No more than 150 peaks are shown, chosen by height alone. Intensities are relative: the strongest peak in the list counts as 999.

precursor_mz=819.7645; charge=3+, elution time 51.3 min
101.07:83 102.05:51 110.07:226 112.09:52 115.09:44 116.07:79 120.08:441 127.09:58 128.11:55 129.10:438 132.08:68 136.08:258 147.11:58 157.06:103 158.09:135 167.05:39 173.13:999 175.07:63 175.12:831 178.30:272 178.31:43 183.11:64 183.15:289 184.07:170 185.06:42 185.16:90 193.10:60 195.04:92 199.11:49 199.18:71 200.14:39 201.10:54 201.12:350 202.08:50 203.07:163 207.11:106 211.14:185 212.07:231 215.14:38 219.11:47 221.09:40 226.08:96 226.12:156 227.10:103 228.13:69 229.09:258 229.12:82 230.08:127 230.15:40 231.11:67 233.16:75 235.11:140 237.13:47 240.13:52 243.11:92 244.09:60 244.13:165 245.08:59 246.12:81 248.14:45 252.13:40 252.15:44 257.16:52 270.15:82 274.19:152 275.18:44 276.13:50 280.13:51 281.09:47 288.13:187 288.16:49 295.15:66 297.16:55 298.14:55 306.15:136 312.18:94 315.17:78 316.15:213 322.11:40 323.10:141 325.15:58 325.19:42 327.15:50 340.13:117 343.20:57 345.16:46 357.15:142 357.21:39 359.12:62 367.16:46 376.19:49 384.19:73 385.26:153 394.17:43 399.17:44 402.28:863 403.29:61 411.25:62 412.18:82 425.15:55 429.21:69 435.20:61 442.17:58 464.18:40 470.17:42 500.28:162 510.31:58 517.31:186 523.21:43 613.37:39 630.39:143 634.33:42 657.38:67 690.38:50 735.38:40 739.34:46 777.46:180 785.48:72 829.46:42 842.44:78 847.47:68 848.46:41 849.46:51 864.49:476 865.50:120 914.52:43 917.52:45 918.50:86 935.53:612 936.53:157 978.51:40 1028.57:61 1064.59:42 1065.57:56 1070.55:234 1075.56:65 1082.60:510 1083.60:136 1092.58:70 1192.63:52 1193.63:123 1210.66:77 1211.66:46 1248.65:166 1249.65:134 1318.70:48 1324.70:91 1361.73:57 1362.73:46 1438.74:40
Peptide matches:
- SDILVNDEPLIGYNEKFVVHR - 99%
Mods: none; Molecular formula: C111H173N29O34; Mass error: +0.7 ppm; Matched intensity: 21%; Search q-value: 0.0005; Order not shown by the fragments: S1-D2, L4-L10, G12-Y13
Fragment ions: 175.12 = y1, 312.18 = y2, 411.25 = y3, 510.31 = y4, 657.38 = y5, 785.48 = y6, 914.52 = y7, 1028.57 = y8, 1248.65 = y10, 1361.73 = y11, 203.07 = b2, 316.15 = b3, 158.09 = y1-NH3, 295.15 = y2-NH3, 185.06 = b2-H2O, 298.14 = b3-H2O, 175.07 = a2, 288.16 = a3, 359.12 = internal NDE, 464.18 = internal GYNE, 102.05 = imm E, 110.07 = imm H, 112.09 = imm R-NH3, 120.08 = imm F, 136.08 = imm Y, 1249.65 = y10 M+1, 1362.73 = y11 M+1
Probable second peptide in the scan: SLNNQFASFIDKVR [z=2] - 201.12 = b2, 274.19 = y2, 315.17 = b3, 402.28 = y3, 429.21 = b4, 517.31 = y4, 630.39 = y5, 777.46 = y6, 864.49 = y7, 935.53 = y8, 1082.60 = y9, 1210.66 = y10, 1324.70 = y11, 1438.74 = y12

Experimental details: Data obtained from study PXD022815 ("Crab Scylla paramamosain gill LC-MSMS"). organism=Scylla paramamosain. Peptides were generated by digestion with trypsin. Run on Orbitrap Fusion Lumos, fragmented with HCD.